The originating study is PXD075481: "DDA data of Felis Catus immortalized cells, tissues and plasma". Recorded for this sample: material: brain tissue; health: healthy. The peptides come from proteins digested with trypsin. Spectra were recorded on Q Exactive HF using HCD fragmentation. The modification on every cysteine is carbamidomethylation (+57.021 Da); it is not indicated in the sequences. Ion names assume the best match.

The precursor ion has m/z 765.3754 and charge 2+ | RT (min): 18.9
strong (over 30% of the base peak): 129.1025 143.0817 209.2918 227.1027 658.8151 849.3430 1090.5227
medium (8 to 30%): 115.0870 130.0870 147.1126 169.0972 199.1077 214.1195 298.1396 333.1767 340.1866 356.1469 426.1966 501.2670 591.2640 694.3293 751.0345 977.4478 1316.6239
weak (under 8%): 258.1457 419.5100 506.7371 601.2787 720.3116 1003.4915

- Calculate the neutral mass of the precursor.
  Evaluating 2 × (m/z − 1.00728) gives 1528.736 Da.

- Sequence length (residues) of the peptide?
  The peptide has 14 residues.

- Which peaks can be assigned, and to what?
  147.1126  y1
333.1767  y3
591.2640  y5
720.3116  y6
849.3430  y7
977.4478  y8
1090.5227  y9
1316.6239  y11
658.8151  y11²⁺
694.3293  y12²⁺
143.0817  b2
214.1195  b3
129.1025  y1-H2O
130.0870  y1-NH3
258.1457  y2-H2O
601.2787  y10-H2O²⁺
115.0870  a2
169.0972  internal-AP
199.1077  internal-PE-CO
227.1027  internal-PE
298.1396  internal-APE
340.1866  internal-PEL

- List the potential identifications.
  AAAPELKEEEEGEK (confidence 99%)